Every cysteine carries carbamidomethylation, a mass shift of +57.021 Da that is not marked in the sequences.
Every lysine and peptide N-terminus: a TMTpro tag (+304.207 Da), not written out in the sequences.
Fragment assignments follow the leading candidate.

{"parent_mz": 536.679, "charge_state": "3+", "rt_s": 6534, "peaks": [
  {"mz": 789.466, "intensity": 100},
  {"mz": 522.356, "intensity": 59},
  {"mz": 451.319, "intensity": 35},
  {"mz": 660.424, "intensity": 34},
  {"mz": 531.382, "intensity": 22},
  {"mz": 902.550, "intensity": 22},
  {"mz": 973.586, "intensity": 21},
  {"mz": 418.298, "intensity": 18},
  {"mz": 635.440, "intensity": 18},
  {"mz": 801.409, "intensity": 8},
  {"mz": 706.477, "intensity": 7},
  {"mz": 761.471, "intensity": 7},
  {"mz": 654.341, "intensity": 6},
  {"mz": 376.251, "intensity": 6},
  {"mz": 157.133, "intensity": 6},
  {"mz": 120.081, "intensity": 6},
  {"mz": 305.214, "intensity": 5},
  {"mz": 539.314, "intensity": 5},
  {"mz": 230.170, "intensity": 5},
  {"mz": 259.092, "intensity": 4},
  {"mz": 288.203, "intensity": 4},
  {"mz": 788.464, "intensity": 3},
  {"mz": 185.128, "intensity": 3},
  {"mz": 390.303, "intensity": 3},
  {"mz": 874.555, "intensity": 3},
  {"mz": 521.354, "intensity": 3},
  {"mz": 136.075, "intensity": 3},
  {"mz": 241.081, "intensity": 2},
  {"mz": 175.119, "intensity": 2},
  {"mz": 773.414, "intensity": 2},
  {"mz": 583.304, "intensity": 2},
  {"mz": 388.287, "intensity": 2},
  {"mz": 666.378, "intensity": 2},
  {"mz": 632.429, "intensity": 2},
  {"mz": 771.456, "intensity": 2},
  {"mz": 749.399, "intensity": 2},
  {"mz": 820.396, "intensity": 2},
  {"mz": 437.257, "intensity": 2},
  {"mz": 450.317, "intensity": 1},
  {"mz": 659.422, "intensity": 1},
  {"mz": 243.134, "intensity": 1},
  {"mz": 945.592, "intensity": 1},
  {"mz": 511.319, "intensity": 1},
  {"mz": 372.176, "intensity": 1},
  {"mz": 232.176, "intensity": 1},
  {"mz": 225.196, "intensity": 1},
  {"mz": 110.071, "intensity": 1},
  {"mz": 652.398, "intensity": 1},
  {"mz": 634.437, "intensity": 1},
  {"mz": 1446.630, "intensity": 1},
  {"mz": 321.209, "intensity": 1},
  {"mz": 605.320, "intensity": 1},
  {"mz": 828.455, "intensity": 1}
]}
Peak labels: 451.32 = y(1) +K; 522.36 = y(2) +A; 635.44 = y(3) +I; 706.48 = y(4) +A; 418.30 = b(1) +L; 531.38 = b(2) +I; 660.42 = b(3) +E; 789.47 = b(4) +E; 902.55 = b(5) +L; 973.59 = b(6) +A; 771.46 = b(4)-H2O; 390.30 = a(1); 632.43 = a(3); 761.47 = a(4); 874.56 = a(5); 945.59 = a(6); 157.13 = internal-LA-CO; 185.13 = internal-LA; 241.08 = internal-EE-H2O; 243.13 = internal-IE; 259.09 = internal-EE; 372.18 = internal-IEE; 305.21 = whole tag
Interpretation: LIEELAIAK
Match probability: 0.99
Other possibilities: none
Modified residues: only the fixed ones
Formula: C62[13C]14H132N12[15N]4O20
From protein: RUN and FYVE domain-containing protein 2 (Rufy2, Q8R4C2)
Position in protein: 237-245
Neutral mass: 1607.015 Da
Order taken from the database: none

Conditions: The sample comes from Mus musculus. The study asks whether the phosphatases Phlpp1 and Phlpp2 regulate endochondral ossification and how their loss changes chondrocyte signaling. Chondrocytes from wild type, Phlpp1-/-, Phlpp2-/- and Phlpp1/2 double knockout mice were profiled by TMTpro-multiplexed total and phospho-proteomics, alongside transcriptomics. The sample: material: chondrocytes; extract: total protein (unenriched); fraction: 10. Proteolytic enzyme: trypsin. Spectra from Orbitrap Fusion Lumos.